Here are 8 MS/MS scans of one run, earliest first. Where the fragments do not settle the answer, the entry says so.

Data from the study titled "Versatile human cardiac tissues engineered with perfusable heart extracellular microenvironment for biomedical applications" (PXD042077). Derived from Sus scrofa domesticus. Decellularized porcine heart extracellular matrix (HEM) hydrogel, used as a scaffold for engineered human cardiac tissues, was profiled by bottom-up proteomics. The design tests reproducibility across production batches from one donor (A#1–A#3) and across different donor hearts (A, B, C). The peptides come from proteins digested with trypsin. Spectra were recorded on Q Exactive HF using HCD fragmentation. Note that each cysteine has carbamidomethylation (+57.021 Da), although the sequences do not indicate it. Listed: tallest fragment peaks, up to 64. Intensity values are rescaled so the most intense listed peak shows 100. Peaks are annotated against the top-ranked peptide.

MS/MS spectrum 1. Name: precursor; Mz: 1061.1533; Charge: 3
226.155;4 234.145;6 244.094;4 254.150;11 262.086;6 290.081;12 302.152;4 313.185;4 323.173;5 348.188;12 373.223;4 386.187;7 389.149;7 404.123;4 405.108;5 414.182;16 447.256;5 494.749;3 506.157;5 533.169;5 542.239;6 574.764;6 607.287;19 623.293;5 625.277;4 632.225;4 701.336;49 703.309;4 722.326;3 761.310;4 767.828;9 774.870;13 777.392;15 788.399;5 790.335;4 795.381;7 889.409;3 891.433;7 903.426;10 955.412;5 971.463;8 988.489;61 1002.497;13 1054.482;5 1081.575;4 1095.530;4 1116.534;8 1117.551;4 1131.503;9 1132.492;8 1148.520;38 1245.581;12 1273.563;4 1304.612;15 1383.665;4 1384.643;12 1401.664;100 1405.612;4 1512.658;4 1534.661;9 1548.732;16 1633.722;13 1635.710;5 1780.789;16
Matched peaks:
234.15,y2
348.19,y3
447.26,y4
607.29,y5
777.39,y7
891.43,y8
988.49,y9
494.75,y9^2
1148.52,y10
574.76,y10^2
1304.61,y12
1401.66,y13
701.34,y13^2
1548.73,y14
774.87,y14^2
788.40,b7
903.43,b8
1002.50,b9
1116.53,b10
1245.58,b11
623.29,b11^2
1405.61,b12
703.31,b12^2
1534.66,b13
767.83,b13^2
1633.72,b14
1780.79,b15
971.46,y9-17
1131.50,y10-17
1383.67,y13-18
1384.64,y13-17
386.19,b7-17^2
244.09,NE internal
254.15,PGV internal
262.09,TC internal
290.08,CE internal
302.15,FPG internal
389.15,CEV internal
404.12,NEC internal
405.11,CED internal
414.18,PGVC internal
506.16,TCED internal
533.17,NECE internal
542.24,PNGLC internal
625.28,PGVCPN internal
Top candidate: IKGVTCEDVNECEVFPGVCPNGLCVNSK
Reliability: 99%

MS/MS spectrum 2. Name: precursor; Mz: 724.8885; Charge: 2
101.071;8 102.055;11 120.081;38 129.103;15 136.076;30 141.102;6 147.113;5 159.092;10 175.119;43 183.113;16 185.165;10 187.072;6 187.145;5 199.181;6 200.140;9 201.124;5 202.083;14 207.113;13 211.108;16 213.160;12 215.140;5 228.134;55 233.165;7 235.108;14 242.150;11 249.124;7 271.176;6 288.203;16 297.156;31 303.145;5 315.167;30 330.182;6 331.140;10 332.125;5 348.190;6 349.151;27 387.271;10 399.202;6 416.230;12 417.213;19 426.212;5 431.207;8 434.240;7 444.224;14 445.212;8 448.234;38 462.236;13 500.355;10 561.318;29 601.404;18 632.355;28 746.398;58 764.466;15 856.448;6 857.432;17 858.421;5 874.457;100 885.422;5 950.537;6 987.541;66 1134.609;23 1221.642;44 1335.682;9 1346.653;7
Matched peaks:
175.12,y1
288.20,y2
448.23,y3
561.32,y4
632.36,y5
746.40,y6
874.46,y7
987.54,y8
1134.61,y9
1221.64,y10
1335.68,y11
228.13,b2
315.17,b3
462.24,b4
271.18,y2-17
431.21,y3-17
857.43,y7-17
211.11,b2-17
297.16,b3-18
444.22,b4-18
445.21,b4-17
200.14,a2
434.24,a4
202.08,NS internal
207.11,SF-28 internal
235.11,SF internal
242.15,IQ internal
330.18,SFI-18 internal
331.14,NSF-18 internal
348.19,SFI internal
349.15,NSF internal
101.07,imm(Q)
120.08,imm(F)
Top candidate: INSFIQNAICLR
Reliability: 99%

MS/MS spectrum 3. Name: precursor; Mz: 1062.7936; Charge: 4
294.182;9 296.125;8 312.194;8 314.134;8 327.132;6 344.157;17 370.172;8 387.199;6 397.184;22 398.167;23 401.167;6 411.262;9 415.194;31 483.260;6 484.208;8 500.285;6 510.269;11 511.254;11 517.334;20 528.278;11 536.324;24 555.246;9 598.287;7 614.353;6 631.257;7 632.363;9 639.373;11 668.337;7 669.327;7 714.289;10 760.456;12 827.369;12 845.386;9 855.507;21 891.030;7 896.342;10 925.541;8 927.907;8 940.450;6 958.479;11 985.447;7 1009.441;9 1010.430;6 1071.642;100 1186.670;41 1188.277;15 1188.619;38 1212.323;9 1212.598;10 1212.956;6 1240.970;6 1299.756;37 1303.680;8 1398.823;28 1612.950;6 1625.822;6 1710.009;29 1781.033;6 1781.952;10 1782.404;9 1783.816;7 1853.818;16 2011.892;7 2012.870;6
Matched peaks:
517.33,y5
632.36,y6
760.46,y7
1071.64,y10
536.32,y10^2
1186.67,y11
1299.76,y12
1398.82,y13
1612.95,y15
1710.01,y16
855.51,y16^2
1781.03,y17
891.03,y17^2
1188.28,y32^3
1240.97,y34^3
344.16,b4
415.19,b5
528.28,b6
614.35,y6-18
327.13,b4-17
397.18,b5-18
398.17,b5-17
510.27,b6-18
511.25,b6-17
598.29,b7-17
668.34,b8-18
669.33,b8-17
387.20,a5
500.29,a6
294.18,PTI-18 internal
296.13,PSE-18 internal
312.19,PTI internal
314.13,PSE internal
401.17,PSES internal
411.26,PTIV internal
631.26,PSESTE internal
639.37,PTIVLD internal
1188.62,y32^3 M+1
Top candidate: NTAGAISAPSESTETIICKDEYEAPTIVLDPTIKDGLTVK
Reliability: 90%

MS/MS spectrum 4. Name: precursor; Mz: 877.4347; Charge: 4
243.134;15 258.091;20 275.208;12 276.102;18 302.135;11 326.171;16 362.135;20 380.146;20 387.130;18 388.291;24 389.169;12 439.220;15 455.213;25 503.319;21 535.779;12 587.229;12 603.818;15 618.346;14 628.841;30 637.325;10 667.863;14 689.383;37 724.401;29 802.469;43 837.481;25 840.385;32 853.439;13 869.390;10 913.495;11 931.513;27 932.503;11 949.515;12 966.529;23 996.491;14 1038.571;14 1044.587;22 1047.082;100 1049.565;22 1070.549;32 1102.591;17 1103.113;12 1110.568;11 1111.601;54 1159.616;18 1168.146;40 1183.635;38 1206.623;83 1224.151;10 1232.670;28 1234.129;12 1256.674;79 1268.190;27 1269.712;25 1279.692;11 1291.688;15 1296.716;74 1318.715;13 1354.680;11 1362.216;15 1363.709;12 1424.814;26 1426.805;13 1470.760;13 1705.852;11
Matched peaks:
275.21,y2
388.29,y3
503.32,y4
618.35,y5
689.38,y6
802.47,y7
931.51,y8
1044.59,y9
1159.62,y10
1256.67,y11
628.84,y11^2
1047.08,y18^2
1111.60,y19^2
1168.15,y20^2
1232.67,y21^2
1268.19,y22^2
1318.72,y23^2
1362.22,y24^2
276.10,b3
913.50,y8-18
1038.57,y18-17^2
1102.59,y19-18^2
1224.15,y21-17^2
258.09,b3-18
387.13,b4-18
243.13,EI internal
302.14,TAE internal
326.17,EPV internal
362.14,SEY-18 internal
380.15,SEY internal
389.17,ESTA internal
455.21,EPVE internal
724.40,PVERLE internal
Top candidate: GMSEYSESTAEIEPVERLEIPDLELADDLKK
Reliability: 99%

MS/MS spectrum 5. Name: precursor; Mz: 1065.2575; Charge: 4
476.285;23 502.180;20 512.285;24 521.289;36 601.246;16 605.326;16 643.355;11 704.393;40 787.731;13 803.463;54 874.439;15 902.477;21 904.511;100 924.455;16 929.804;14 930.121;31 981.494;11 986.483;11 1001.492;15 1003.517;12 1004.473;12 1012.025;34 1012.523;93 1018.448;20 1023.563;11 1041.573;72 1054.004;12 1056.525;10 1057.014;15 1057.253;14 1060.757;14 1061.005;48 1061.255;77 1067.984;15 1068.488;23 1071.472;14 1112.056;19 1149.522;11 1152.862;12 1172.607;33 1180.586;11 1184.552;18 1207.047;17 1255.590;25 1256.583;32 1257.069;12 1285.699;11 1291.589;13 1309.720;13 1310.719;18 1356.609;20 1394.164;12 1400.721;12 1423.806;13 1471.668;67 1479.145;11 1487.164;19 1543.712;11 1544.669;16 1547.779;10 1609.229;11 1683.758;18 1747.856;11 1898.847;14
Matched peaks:
476.29,y4
605.33,y5
704.39,y6
803.46,y7
904.51,y8
1041.57,y9
521.29,y9^2
1172.61,y10
1285.70,y11
643.36,y11^2
1400.72,y12
1547.78,y13
1747.86,y15
874.44,y15^2
1112.06,y19^2
1180.59,y20^2
1394.16,y24^2
929.80,y24^3
1071.47,b9
1184.55,b10
1255.59,b11
1471.67,b13
1683.76,b15
1898.85,b17
1018.45,b18^2
1067.98,b19^2
1149.52,b20^2
1291.59,b23^2
1487.16,b26^2
1543.71,b27^2
1609.23,b28^2
1023.56,y9-18
512.29,y9-18^2
1054.00,y18-17^2
1060.76,parent-18^4
1061.01,parent-17^4
1061.26,parent-17^4 M+1
1068.49,b19^2 M+1
1256.58,b11 M+1
Top candidate: NADENELREIASEPDNTHVYNVAEFDLMHTVVESLTR
Reliability: 99%

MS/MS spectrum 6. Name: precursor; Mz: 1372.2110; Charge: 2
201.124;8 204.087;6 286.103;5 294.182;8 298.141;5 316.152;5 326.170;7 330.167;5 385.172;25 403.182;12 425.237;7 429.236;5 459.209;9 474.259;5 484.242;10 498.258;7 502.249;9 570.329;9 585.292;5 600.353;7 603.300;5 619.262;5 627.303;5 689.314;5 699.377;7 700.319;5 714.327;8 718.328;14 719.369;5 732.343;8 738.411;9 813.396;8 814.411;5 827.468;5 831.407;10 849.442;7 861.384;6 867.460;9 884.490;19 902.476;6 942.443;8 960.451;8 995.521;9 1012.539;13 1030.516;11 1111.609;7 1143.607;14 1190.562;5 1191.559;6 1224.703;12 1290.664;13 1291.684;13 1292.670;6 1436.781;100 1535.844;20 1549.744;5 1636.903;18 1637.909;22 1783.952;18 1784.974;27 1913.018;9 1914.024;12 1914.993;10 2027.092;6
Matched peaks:
294.18,y2
570.33,y4
699.38,y5
827.47,y6
884.49,y7
1012.54,y8
1111.61,y9
1224.70,y10
1436.78,y12
1535.84,y13
1636.90,y14
1783.95,y15
1913.02,y16
201.12,b2
316.15,b3
403.18,b4
502.25,b5
603.30,b6
718.33,b7
831.41,b8
960.45,b9
867.46,y7-17
995.52,y8-17
298.14,b3-18
385.17,b4-18
484.24,b5-18
585.29,b6-18
700.32,b7-18
813.40,b8-18
942.44,b9-18
1190.56,b11-18
1290.66,b23-17^2
474.26,a5
326.17,PDL internal
330.17,TDL internal
425.24,VPDL internal
429.24,VTDL internal
459.21,TDLE internal
1191.56,b11-18 M+1
1637.91,y14 M+1
1914.02,y16 M+1
Top candidate: VTDSVTDLEFTVPDLVQGKEYLFK
Reliability: 99%

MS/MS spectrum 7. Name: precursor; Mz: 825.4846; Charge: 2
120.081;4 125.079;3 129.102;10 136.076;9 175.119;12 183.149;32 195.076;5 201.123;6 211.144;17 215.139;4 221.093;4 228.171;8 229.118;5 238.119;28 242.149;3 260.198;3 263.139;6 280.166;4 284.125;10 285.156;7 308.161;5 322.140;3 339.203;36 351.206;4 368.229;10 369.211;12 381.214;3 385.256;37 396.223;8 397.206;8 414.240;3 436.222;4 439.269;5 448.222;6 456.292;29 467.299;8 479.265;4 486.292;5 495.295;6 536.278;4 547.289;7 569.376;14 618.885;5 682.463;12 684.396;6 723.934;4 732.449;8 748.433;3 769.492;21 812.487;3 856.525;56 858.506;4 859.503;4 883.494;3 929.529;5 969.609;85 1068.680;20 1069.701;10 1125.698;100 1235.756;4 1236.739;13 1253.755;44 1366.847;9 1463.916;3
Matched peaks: -
Top candidate: no peptide assigned

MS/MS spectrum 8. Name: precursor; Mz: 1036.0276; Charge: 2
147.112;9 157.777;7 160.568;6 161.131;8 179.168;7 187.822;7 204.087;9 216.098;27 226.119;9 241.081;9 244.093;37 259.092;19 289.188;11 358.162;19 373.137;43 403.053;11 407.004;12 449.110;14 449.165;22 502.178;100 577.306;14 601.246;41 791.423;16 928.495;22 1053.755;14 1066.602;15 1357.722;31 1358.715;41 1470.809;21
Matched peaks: -
Top candidate: not identified